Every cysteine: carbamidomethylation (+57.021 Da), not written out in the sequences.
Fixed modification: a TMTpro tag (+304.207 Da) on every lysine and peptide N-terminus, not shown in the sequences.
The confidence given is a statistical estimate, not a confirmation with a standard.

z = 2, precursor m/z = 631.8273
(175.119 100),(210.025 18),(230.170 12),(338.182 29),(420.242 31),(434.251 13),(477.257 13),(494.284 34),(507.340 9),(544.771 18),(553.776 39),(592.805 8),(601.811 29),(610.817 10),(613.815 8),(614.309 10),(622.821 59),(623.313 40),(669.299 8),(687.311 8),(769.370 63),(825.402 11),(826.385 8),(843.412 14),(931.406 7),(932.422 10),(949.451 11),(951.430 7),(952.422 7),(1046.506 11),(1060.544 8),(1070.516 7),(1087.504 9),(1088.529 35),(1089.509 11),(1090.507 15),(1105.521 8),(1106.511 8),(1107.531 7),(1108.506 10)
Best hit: DFSDYRR
Probability correct: 80%
Neutral mass: 1261.640 Da
Peak identities:
ion	m/z
y1	175.119
y3	494.284
y6	843.412
b1	420.242
b4	769.370
b6	1088.529
b6++	544.771
y3-NH3	477.257
y6-H2O	825.402
y6-NH3	826.385
b6-H2O	1070.516
a6	1060.544
prec-H2O++	622.821
prec-NH3++	623.313

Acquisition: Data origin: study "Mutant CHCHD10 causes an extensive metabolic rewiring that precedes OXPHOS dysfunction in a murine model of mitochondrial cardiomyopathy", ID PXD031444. The sample under study is from Mus musculus. Recorded for this sample: material: heart. The digest was prepared with trypsin. Peptides were fragmented with HCD and the spectra were recorded on Orbitrap Fusion Lumos.